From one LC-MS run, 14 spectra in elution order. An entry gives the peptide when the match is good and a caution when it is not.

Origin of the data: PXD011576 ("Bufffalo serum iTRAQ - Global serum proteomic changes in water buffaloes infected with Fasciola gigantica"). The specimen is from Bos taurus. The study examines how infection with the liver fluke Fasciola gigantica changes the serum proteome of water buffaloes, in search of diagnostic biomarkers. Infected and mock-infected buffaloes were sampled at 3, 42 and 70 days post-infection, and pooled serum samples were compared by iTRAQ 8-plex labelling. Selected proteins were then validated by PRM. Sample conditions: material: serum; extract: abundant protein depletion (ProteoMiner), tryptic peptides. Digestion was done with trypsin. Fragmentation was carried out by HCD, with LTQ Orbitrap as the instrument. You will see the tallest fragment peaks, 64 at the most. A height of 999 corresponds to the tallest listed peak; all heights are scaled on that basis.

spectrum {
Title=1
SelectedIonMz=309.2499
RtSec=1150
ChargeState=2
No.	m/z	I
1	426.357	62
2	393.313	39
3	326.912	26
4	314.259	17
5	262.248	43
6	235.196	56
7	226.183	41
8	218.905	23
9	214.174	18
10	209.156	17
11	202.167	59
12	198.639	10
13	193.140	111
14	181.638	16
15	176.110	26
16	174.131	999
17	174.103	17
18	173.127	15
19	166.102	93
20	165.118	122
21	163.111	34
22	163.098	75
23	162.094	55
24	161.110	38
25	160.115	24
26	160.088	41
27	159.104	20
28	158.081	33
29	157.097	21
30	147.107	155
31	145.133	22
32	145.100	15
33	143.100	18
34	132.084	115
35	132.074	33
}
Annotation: no ion series assigned
Suggested sequence: not identified
Observed mass: 616.485 Da

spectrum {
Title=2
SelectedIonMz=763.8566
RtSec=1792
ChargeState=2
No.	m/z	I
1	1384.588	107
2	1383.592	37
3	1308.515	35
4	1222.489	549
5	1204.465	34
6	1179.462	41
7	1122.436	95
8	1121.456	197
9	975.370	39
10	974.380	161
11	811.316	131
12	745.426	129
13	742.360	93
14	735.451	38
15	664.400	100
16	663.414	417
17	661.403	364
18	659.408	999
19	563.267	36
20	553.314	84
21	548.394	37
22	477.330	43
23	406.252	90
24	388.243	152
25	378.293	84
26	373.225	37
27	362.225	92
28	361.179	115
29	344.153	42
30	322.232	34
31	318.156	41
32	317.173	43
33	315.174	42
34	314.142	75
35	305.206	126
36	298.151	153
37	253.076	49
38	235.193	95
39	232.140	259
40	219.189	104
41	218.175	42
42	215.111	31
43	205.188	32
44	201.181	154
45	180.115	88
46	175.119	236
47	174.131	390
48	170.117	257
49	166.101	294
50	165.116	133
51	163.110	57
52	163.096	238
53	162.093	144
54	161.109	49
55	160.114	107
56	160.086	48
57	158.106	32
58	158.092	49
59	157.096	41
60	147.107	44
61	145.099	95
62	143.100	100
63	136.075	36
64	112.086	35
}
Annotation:
  175.119 y1 +R
  232.140 y2 +G
  361.179 y3 +E
  563.267 y5 +TT
  811.316 y7 +SC[+58.0055]
  974.380 y8 +Y
  1121.456 y9 +F
  406.252 b1 +[+304.2054]-T
  553.314 b2 +F
  158.092 y1-NH3
  215.111 y2-NH3
  344.153 y3-NH3
  112.086 imm R-NH3
  136.075 imm Y
Suggested sequence: [+304.2054]-TFYSC[+58.0055]TTEGR [strong, 90%]
Observed mass: 1525.699 Da

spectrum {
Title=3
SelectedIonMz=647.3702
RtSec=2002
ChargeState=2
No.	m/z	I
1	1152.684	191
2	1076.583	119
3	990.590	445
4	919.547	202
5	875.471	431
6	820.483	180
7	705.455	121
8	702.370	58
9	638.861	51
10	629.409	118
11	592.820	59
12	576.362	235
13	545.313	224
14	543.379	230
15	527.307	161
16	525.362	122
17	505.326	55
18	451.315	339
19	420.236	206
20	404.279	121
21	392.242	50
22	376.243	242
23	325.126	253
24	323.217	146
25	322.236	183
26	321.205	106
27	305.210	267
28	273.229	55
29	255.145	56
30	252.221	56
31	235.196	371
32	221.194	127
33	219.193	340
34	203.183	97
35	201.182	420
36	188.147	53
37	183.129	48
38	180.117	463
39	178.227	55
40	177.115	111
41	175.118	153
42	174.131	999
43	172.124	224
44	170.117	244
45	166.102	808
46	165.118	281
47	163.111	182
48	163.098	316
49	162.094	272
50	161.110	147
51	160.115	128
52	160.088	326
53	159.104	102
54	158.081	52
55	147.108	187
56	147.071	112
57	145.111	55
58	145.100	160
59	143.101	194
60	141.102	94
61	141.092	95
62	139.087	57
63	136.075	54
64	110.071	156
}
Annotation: no ion series assigned
Suggested sequence: not identified
Observed mass: 1292.726 Da

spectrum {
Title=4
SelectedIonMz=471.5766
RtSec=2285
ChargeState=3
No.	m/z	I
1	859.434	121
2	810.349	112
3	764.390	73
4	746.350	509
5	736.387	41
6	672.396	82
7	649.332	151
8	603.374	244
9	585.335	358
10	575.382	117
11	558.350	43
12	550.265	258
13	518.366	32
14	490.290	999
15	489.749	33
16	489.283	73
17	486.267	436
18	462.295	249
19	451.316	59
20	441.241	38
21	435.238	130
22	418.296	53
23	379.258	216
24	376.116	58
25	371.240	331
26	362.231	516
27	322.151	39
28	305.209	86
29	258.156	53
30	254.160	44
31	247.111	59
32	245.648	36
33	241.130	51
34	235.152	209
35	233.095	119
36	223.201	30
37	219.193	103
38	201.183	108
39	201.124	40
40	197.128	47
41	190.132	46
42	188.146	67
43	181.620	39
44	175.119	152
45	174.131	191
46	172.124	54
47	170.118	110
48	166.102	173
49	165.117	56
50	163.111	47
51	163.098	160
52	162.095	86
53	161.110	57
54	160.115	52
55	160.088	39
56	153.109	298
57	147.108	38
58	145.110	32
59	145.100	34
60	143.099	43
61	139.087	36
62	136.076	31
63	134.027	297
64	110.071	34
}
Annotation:
  175.119 y1 +R
  322.151 y2 +M[+15.9949]
  435.238 y3 +L
  550.265 y4 +D
  649.332 y5 +V
  810.349 y6 +C[+58.0055]
  362.231 b1 +[+304.2054]-G
  490.290 b2 +Q
  603.374 b3 +L
  764.390 b4 +C[+58.0055]
  258.156 y2-CH4SO
  371.240 y3-CH4SO
  486.267 y4-CH4SO
  585.335 y5-CH4SO
  746.350 y6-CH4SO
  859.434 y7-CH4SO
  462.295 a2
  575.382 a3
  376.116 int C[+58.0055]VD
Suggested sequence: [+304.2054]-GQLC[+58.0055]VDLM[+15.9949]R [strong, 90%]
Observed mass: 1411.708 Da

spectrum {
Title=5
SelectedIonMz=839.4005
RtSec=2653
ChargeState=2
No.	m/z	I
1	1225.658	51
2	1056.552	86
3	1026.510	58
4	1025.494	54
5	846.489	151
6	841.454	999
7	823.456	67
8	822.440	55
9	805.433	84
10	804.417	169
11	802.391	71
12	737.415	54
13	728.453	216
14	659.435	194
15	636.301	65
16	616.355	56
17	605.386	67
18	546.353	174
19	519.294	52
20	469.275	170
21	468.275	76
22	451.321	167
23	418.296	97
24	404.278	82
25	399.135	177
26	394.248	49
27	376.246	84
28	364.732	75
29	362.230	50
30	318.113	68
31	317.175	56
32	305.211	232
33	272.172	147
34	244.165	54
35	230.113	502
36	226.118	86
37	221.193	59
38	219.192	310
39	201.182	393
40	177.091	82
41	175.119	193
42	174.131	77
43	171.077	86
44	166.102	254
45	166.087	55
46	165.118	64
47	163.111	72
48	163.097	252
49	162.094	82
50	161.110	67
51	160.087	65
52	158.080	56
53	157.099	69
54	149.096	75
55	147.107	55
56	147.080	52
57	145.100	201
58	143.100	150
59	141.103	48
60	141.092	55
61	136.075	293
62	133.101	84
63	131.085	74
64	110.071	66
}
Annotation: no ion series assigned
Suggested sequence: none found
Observed mass: 1676.786 Da

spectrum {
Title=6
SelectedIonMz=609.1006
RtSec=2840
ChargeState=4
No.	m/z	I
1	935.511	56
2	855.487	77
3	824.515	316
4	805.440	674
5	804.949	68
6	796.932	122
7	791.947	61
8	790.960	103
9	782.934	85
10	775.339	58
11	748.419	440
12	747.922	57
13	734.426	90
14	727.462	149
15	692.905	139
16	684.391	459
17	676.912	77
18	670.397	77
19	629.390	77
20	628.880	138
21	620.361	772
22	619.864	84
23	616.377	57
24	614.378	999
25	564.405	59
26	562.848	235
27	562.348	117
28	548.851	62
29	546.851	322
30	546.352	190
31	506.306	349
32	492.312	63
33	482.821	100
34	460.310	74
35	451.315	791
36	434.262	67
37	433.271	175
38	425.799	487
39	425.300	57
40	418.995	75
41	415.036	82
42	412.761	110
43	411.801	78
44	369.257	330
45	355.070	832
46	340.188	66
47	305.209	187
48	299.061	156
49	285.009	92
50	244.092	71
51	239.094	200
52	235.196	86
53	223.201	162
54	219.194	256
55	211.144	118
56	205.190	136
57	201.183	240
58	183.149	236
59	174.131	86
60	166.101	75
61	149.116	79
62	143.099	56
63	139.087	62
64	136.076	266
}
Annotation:
  451.315 y1 +K[+304.2054]
  614.378 y2 +Y
  727.462 y3 +L
  824.515 y4 +P
  412.761 y4 2+
  369.257 b1 2+ +[+304.2054]-K[+304.2054]
  425.799 b2 2+ +I
  506.306 b3 2+ +C[+58.0055]
  562.848 b4 2+ +L
  620.361 b5 2+ +D
  684.391 b6 2+ +Q
  748.419 b7 2+ +Q
  805.440 b8 2+ +N
  796.932 b8-NH3 2+
  183.149 int PL-CO
  211.144 int PL
  244.092 int DQ
  136.076 imm Y
  305.209 tag ion
Suggested sequence: [+304.2054]-K[+304.2054]IC[+58.0055]LDQQNPLYK[+304.2054] [strong, 90%]
Observed mass: 2432.373 Da

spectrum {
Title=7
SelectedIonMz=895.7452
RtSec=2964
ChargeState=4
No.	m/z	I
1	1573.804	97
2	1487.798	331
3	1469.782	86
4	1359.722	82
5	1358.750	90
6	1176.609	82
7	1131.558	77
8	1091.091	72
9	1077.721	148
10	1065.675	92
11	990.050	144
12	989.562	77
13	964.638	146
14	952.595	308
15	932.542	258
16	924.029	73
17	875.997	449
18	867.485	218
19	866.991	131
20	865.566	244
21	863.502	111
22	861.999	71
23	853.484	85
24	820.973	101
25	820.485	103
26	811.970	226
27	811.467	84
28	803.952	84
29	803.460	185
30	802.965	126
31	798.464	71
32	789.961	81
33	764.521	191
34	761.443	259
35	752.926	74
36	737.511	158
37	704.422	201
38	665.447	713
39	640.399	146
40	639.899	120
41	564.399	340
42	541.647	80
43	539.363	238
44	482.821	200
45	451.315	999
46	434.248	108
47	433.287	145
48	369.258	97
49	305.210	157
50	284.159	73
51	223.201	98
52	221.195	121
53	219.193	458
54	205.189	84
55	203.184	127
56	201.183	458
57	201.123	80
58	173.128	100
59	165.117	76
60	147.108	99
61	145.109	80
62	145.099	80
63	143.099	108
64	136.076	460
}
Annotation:
  451.315 y1 +K(itraq8)
  737.511 b1 +(itraq8)-K(itraq8)
  369.258 b1 2+
  964.638 b3 +NL
  482.821 b3 2+
  1077.721 b4 +L
  539.363 b4 2+
  761.443 b8 2+
  811.970 b9 2+ +T
  875.997 b10 2+ +Q
  752.926 b8-NH3 2+
  802.965 b9-H2O 2+
  803.460 b9-NH3 2+
  866.991 b10-H2O 2+
  867.485 b10-NH3 2+
  305.210 tag ion
Suggested sequence: (itraq8)-K(itraq8)NLLESMPTQSEQEK(itraq8)EVNMK(itraq8) [moderate, 80%] / other [very weak, 20%]
Observed mass: 3578.952 Da

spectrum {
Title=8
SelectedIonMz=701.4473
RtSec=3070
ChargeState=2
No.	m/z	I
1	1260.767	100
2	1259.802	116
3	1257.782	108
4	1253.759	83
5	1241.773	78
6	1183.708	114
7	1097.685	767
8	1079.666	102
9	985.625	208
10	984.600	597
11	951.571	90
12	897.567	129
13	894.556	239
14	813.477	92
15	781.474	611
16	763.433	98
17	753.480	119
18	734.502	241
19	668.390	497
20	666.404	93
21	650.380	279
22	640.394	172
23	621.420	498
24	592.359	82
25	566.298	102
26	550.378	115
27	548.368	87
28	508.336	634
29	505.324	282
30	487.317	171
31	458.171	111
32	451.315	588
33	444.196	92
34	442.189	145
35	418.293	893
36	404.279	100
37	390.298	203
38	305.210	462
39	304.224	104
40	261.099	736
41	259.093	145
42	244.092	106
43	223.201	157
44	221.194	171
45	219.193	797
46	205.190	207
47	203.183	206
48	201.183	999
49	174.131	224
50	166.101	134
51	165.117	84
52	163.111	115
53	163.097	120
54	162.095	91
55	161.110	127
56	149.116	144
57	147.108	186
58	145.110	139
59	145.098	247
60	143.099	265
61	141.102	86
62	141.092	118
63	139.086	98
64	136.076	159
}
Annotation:
  451.315 y1 +K(itraq8)
  508.336 y2 +G
  621.420 y3 +I
  734.502 y4 +I
  897.567 y5 +Y
  984.600 y6 +S
  418.293 b1 +(itraq8)-I
  505.324 b2 +S
  668.390 b3 +Y
  781.474 b4 +I
  894.556 b5 +I
  951.571 b6 +G
  487.317 b2-H2O
  650.380 b3-H2O
  390.298 a1
  640.394 a3
  753.480 a4
  136.076 imm Y
  305.210 tag ion
Suggested sequence: (itraq8)-ISYIIGK(itraq8) [strong, 90%]
Cleavages seen: 6 of 6 | Observed mass: 1400.880 Da

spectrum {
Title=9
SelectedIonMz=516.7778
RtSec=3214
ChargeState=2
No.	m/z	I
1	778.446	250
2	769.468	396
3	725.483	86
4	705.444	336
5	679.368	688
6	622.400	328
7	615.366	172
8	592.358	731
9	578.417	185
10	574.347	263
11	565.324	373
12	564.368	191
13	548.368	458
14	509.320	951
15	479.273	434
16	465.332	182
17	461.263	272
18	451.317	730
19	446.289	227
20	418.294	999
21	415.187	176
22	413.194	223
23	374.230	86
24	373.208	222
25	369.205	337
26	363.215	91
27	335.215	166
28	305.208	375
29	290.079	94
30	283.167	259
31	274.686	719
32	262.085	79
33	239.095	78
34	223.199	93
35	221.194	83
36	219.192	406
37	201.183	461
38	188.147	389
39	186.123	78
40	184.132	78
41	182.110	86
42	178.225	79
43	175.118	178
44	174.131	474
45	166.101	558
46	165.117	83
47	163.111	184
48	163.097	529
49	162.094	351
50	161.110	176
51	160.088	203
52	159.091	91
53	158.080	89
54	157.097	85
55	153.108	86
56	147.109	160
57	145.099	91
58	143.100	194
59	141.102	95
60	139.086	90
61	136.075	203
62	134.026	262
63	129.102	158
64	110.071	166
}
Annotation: no ion series assigned
Suggested sequence: unknown
Observed mass: 1031.541 Da

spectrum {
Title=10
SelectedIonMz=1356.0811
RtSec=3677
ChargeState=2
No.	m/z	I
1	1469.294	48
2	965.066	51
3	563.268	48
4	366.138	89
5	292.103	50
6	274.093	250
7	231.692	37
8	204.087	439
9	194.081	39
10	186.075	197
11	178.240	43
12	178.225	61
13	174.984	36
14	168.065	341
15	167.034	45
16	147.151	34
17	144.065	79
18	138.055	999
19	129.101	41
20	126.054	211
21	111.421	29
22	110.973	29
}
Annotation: no ion series assigned
Suggested sequence: not identified
Observed mass: 2710.148 Da

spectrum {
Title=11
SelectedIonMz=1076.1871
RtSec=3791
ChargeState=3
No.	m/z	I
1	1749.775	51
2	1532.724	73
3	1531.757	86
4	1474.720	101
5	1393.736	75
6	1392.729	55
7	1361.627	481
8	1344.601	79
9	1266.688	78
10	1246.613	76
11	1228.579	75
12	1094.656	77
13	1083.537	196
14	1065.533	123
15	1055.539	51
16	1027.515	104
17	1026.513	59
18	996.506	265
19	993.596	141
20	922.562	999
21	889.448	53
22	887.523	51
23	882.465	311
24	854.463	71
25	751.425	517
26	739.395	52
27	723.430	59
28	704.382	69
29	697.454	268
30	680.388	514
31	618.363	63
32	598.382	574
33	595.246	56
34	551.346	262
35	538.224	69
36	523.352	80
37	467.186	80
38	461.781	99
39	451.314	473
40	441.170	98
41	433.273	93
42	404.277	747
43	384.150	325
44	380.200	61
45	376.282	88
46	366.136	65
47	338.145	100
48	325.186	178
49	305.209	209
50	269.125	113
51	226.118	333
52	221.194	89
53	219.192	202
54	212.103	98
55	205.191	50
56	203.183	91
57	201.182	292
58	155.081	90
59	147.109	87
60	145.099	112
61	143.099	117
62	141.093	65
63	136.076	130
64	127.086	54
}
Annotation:
  451.314 y1 +K[+304.2054]
  598.382 y2 +F
  697.454 y3 +V
  922.562 y5 +PQ
  461.781 y5 2+
  993.596 y6 +A
  1094.656 y7 +T
  1266.688 y9 +GD
  739.395 y12 2+ +PGG
  404.277 b1 +[+304.2054]-V
  551.346 b2 +F
  680.388 b3 +E
  751.425 b4 +A
  882.465 b5 +M
  996.506 b6 +N
  1083.537 b7 +S
  1246.613 b8 +Y
  1361.627 b9 +D
  1474.720 b10 +L
  1749.775 b13 +GC[+58.0055]G
  1065.533 b7-H2O
  1228.579 b8-H2O
  1344.601 b9-NH3
  376.282 a1
  523.352 a2
  723.430 a4
  1055.539 a7
  127.086 int GP-CO
  155.081 int GP
  212.103 int GPG
  226.118 int PQ
  269.125 int GPGG
  325.186 int PQV
  384.150 int PGGGD
  136.076 imm Y
  305.209 tag ion
Suggested sequence: [+304.2054]-VFEAMNSYDLGC[+58.0055]GPGGGDTAPQVFK[+304.2054] [strong, 90%]
Observed mass: 3225.539 Da

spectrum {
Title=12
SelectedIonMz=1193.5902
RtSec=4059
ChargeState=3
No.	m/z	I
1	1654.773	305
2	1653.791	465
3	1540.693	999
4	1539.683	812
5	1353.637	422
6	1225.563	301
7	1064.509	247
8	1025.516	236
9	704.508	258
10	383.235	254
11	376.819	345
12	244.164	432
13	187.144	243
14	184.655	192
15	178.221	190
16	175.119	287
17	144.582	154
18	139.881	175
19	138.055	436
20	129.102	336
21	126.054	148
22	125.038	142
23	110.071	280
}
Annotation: no ion series assigned
Suggested sequence: unassigned
Observed mass: 3577.749 Da

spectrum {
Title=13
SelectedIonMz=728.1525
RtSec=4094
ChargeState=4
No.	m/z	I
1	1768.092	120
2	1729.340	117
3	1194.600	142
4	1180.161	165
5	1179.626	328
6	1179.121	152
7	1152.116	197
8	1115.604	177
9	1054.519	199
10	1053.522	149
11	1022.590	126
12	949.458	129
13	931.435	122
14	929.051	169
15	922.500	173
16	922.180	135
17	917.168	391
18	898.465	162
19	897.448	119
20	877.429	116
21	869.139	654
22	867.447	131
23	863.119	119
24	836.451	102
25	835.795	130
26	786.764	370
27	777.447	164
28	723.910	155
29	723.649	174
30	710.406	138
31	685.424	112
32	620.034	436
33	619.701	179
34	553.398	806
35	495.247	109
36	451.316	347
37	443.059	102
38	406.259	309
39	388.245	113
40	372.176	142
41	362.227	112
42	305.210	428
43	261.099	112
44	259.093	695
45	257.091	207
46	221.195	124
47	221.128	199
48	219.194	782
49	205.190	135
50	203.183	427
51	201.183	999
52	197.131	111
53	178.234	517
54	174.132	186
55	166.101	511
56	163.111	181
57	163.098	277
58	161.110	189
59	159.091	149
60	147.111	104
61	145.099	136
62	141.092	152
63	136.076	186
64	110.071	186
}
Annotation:
  451.316 y1 +K[+304.2054]
  685.424 y6 2+
  929.051 y10 2+
  619.701 y10 3+
  1179.121 y16 2+
  406.259 b1 +[+304.2054]-T
  867.447 b6
  1053.522 b8 +AD
  949.458 b15 2+
  723.649 p-H2O 4+
  723.910 p-NH3 4+
  305.210 tag ion
  1179.626 y16 2+ M+1
Suggested sequence: [+304.2054]-TFGAGEADC[+58.0055]GLRPLFEK[+304.2054]K[+304.2054] [weak, 60%] / other [weak, 40%]
Observed mass: 2908.581 Da

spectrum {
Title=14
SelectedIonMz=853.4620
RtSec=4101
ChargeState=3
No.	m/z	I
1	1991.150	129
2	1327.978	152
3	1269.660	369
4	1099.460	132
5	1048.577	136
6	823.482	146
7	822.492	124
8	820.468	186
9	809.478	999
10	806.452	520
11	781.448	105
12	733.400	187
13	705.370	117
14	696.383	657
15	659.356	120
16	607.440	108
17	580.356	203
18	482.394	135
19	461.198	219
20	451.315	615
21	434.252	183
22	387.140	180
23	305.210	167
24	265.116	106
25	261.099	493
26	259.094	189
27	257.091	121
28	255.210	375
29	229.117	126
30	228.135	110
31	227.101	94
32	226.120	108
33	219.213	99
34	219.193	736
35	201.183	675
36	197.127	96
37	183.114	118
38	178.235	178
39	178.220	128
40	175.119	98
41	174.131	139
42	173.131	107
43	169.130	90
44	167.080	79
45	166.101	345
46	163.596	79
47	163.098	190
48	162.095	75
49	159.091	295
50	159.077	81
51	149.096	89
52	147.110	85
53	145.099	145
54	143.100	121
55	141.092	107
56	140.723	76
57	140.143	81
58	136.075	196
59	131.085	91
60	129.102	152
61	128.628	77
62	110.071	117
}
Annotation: no ion series assigned
Suggested sequence: unassigned
Observed mass: 2557.364 Da